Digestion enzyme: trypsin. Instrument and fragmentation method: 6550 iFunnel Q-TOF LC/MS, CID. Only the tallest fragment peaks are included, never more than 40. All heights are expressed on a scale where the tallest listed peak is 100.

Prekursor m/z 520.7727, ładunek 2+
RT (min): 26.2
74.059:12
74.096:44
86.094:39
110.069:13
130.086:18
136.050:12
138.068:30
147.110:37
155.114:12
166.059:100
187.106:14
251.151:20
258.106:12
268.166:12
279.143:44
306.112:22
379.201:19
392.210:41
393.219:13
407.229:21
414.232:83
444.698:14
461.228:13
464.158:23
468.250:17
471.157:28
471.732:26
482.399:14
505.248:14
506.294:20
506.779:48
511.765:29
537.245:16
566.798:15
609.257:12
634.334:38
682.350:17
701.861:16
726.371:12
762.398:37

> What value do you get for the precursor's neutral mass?
M = (m/z − 1.00728) × 2 = 1039.531 Da.

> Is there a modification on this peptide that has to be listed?
Yes, report formylation on the N-terminus.

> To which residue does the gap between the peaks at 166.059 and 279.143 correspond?
A residue mass of 113.084, that of leucine or isoleucine (L/I), matches the observed gap of 113.084.

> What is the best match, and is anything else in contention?
[+27.9949]-HIQELSGTK (confidence 90%)

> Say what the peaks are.
ion	m/z
immonium T	74.059
immonium L/I	86.094
immonium H	110.069
y1-NH3	130.086
y1	147.110
b1	166.059
a2	251.151
int. QE	258.106
b2	279.143
a3	379.201
y4	392.210
precursor-H2O^2+	511.765
y6	634.334
y7	762.398

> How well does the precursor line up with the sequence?
Referenced to the computed m/z of 520.7722, the error is +1.0 ppm.